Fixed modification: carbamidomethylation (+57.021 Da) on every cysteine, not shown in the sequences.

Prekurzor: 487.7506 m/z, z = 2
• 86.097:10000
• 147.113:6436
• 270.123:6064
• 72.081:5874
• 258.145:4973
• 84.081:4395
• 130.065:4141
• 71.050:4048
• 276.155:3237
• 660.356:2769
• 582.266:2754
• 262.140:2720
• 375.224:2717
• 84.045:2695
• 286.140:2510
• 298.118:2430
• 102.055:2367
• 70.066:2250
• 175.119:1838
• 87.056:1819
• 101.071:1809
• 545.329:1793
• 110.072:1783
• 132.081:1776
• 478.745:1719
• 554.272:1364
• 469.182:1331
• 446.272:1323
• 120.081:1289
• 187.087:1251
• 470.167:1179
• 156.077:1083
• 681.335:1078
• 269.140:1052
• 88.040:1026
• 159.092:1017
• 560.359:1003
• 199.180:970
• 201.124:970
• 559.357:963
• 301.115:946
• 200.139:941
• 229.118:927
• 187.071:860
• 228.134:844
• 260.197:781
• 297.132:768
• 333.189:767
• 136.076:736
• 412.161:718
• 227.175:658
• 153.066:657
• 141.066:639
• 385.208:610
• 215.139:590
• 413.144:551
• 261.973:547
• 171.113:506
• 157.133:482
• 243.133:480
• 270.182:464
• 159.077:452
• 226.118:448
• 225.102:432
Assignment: QWDGLVEK
Match confidence: 98%
Could also be: -
Calculated monoisotopic mass: 973.4869 Da | Explained intensity: 59% | Backbone bonds with an ion: 5 of 7 | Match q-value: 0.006 | Residues the ladder does not order: Q1-W2, G4-L5
Labelled peaks: 147.113 -> y1; 276.155 -> y2; 375.224 -> y3; 545.329 -> y5; 660.356 -> y6; 258.145 -> y2-H2O; 297.132 -> b2-H2O; 298.118 -> b2-NH3; 412.161 -> b3-H2O; 413.144 -> b3-NH3; 469.182 -> b4-H2O; 470.167 -> b4-NH3; 582.266 -> b5-H2O; 681.335 -> b6-H2O; 101.071 -> a1; 478.745 -> parent-H2O 2+; 171.113 -> internal-GL; 201.124 -> internal-VE-CO; 229.118 -> internal-VE; 270.182 -> internal-GLV; 286.140 -> internal-DGL; 385.208 -> internal-DGLV; 72.081 -> V immonium; 84.045 -> E-H2O immonium; 84.081 -> K-NH3 immonium; 86.097 -> L/I immonium; 88.040 -> D immonium; 102.055 -> E immonium; 159.092 -> W immonium

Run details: Taxonomy: Canis lupus familiaris. 48 h serum-free DMEM conditioned medium; TCA/deoxycholate precipitation, DTT/IAA, trypsin digestion; EASY-nLC 1200 C18 2 h gradient; Q Exactive Plus DDA top-12. Experimental condition: strain: adipose-derived mesenchymal stem cells; material: secretome (conditioned culture medium); health: healthy donor; medium: serum-free DMEM low glucose, 48 h; extract: TCA/deoxycholate protein precipitation, trypsin digest. Cleavage enzyme: trypsin. The instrument used was Q Exactive Plus.